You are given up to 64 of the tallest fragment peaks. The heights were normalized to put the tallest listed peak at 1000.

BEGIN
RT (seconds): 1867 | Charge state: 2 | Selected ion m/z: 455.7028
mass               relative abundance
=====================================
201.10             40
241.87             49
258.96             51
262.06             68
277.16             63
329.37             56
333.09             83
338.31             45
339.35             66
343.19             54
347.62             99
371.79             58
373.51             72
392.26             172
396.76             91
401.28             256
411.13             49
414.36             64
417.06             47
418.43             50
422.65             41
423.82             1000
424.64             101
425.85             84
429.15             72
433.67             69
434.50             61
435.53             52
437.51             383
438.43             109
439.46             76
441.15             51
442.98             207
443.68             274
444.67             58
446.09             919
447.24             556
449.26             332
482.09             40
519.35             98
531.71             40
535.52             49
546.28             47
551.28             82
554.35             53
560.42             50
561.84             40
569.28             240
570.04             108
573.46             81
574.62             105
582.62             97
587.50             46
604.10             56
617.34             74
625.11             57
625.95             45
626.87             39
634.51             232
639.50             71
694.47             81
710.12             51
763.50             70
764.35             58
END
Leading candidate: M[+15.9949]EDWSVK
Probability correct: 0.90
Mods: oxidation on M1
Molecular formula: C39H59N9O14S
Explained intensity: 10%
Backbone bonds with an ion: 4 of 6
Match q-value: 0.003
Protein match: Mitochondrial RNA binding protein 1 (Tb11.55.0009, Q386Y3)
Position in protein: 139-145
Protein's organism: Trypanosoma brucei
Observed mass: 909.391 Da
Order taken from the database: S5-K7
What each peak is:
m/z 277.16: b2
m/z 333.09: y3
m/z 392.26: b3
m/z 519.35: y4
m/z 617.34: y5-NH3
m/z 634.51: y5
m/z 763.50: y6

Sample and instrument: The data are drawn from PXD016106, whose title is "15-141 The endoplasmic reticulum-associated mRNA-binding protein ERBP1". The specimen is from Trypanosoma brucei. Cleaved with trypsin. Acquisition: CID on LTQ Orbitrap. Expect fragment mass errors of up to 0.5 m/z.